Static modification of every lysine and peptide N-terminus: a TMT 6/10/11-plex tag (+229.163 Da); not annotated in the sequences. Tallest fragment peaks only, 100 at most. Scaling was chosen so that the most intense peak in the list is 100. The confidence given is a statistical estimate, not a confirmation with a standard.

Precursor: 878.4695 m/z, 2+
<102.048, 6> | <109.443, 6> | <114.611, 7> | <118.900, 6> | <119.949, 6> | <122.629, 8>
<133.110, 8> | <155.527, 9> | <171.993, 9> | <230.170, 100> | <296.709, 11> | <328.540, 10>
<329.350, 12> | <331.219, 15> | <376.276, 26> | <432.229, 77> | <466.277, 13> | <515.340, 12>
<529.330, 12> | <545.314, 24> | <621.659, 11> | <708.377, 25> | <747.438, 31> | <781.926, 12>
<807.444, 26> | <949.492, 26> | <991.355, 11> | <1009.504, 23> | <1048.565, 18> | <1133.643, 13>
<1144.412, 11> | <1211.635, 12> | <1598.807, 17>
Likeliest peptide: SDLYVSDAFH[Oxidation]K
Probability: 90%
Other contenders: none
Chemical formula: C74[13C]8H124N16[15N]2O24 | Theoretical neutral mass: 1754.9245 Da | Share of listed intensity explained: 65% | Organism: Bos taurus | Observed mass: 1754.924 Da
Explained peaks:
* 376.276 = y1
* 529.330 = y2
* 747.438 = y4
* 949.492 = y6
* 1048.565 = y7
* 1211.635 = y8
* 432.229 = b2
* 545.314 = b3
* 708.377 = b4
* 807.444 = b5
* 1009.504 = b7
* 230.170 = intact tag

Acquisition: organism=Canis lupus familiaris. Conditions of this sample: strain: MDCK-II. Digest: trypsin. The experiment used Orbitrap Fusion Lumos as its mass spectrometer.